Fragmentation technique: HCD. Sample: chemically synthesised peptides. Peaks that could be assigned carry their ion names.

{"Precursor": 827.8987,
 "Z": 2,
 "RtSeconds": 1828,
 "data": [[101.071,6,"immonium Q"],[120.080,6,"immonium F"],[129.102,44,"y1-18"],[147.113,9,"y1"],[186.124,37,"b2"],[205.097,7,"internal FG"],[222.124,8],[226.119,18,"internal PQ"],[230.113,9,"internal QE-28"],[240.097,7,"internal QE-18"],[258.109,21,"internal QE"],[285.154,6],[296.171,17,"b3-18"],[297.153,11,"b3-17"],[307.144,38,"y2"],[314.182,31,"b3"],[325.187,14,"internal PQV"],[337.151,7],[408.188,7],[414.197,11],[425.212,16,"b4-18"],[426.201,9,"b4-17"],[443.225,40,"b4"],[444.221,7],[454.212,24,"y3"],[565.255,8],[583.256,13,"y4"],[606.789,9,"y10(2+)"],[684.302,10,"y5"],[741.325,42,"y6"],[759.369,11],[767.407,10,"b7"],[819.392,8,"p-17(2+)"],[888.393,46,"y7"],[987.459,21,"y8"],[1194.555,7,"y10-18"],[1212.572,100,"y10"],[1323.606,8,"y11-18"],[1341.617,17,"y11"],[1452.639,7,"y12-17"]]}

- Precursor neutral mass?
  M = (m/z − 1.00728) × 2 = 1653.783 Da.

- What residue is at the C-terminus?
  Lysine (K)

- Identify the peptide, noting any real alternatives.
  GKQEPQVFGTEFC[+57.0215]K
Match confidence: very strong
Could also be: n/a

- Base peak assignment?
  Peak m/z 1212.572 -> y10: the last 10 residues (PQVFGTEFCK), charge 1+.

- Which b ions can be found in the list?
  b2, b3, b4 and b7.

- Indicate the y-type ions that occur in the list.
  y1, y2, y3, y4, y5, y6, y7, y8, y10 and y11.

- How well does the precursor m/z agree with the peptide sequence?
  Calc. m/z 827.8983, error +0.5 ppm.